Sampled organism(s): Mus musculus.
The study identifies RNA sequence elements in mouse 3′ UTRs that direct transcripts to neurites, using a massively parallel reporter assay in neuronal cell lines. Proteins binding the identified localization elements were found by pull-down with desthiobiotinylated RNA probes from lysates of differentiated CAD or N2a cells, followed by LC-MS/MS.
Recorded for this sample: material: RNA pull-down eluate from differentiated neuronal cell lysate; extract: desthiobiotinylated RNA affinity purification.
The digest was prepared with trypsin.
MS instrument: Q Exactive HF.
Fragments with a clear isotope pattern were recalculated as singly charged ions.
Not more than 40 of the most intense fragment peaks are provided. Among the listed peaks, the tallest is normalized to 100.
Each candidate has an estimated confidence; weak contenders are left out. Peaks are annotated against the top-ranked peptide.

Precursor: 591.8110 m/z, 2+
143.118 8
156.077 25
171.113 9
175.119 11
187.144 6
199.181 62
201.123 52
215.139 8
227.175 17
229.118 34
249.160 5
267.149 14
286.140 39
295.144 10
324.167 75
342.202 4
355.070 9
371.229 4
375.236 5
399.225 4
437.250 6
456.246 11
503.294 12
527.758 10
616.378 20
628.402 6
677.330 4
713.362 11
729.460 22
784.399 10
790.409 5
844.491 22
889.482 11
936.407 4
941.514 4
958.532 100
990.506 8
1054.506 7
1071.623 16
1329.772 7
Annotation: 156.08 (y1); 201.12 (a2); 229.12 (b2); 286.14 (b3); 324.17 (y3); 371.23 (a4); 399.23 (b4); 437.25 (y4); 713.36 (y6); 784.40 (y7)
Interpretation: DLGLAFEIPAH (0.99)
Mods: none
Molecular formula: C55H83N13O16
Calculated monoisotopic mass: 1181.6081 Da
Precursor error: -0.5 ppm
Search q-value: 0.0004
Protein: ATP-dependent RNA helicase DDX1 (Ddx1, Q91VR5)
Protein's organism: Mus musculus
Measured neutral mass: 1181.607 Da
Cleavage: one end was not made by the enzyme
Residues whose order the peaks leave open: D1-L2, F6-E7, P9-A10